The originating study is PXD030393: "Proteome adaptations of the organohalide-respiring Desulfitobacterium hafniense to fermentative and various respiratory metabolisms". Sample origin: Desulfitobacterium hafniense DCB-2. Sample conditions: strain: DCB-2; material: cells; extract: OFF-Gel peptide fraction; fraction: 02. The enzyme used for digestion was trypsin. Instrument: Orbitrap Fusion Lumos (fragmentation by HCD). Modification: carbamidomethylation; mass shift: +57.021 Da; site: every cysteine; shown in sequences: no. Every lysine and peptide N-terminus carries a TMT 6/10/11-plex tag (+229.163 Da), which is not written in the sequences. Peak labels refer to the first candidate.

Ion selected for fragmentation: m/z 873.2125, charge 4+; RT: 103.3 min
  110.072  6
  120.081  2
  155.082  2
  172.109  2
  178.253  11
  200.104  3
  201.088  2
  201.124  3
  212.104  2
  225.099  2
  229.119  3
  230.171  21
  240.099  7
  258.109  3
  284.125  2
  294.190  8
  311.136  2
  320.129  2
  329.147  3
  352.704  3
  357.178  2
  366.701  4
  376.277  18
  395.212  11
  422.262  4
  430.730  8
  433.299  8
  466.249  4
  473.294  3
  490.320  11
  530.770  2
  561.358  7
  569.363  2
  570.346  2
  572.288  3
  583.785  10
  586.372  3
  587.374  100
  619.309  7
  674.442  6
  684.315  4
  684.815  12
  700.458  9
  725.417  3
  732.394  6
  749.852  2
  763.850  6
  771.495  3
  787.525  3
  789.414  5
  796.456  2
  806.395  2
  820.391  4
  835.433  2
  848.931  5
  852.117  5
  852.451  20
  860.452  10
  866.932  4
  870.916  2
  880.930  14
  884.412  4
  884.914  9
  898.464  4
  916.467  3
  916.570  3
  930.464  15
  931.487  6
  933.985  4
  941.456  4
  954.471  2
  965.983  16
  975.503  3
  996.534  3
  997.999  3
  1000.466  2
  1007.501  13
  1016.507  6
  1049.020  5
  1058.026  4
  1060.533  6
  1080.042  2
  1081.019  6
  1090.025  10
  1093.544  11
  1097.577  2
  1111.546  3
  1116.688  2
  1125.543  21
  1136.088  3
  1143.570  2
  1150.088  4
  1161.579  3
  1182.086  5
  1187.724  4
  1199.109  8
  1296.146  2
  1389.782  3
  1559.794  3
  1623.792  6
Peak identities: 587.374: y3 | 230.171: cleaved tag | 1125.543: b20^2+ | 376.277: y1 | 965.983: b17^2+ | 930.464: b16^2+ | 880.930: b15^2+ | 1007.501: b18-H2O^2+ | 490.320: y2 | 860.452: b7 | 1090.025: b19^2+ | 700.458: y4 | 294.190: y3^2+ | 240.099: internal EQ-H2O | 619.309: b4 | 1016.507: b18^2+ | 1081.019: b19-H2O^2+ | 1623.792: b14 | 110.072: immonium H | 931.487: b8 | 1060.533: b9 | 732.394: b5 | 1182.086: b21^2+ | 789.414: b6 | 258.109: internal EQ | 771.495: y5 | 201.124: internal TV | 329.147: internal EQA | 229.119: internal VE | 1161.579: b10 | 200.104: internal QA | 996.534: b9-CH4SO | 1559.794: b14-CH4SO | 473.294: y2-NH3 | 725.417: b6-CH4SO | 201.088: internal AE | 796.456: b7-CH4SO | 311.136: internal EQA-H2O | 212.104: internal PN | 120.081: immonium F | 320.129: internal ATM(ox) | 357.178: internal VEQ | 569.363: y3-H2O | 1097.577: b10-CH4SO | 570.346: y3-NH3 | 172.109: internal QA-CO | 1296.146: b23^2+ | 1143.570: b10-H2O
Top candidate: GAM(ox)NLGAAETFTVDHVATM(ox)AIVEQAIPNK (99%)
Modifications: oxidation on M3 and oxidation on M19
Theoretical neutral mass: 3488.8049 Da
Mass error: +4.6 ppm
Share of listed intensity explained: 61%
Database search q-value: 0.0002
Protein match: Rhodanese domain protein (Dhaf_1225, B8G167)
Taxon: Desulfitobacterium hafniense
Precursor neutral mass: 3488.821 Da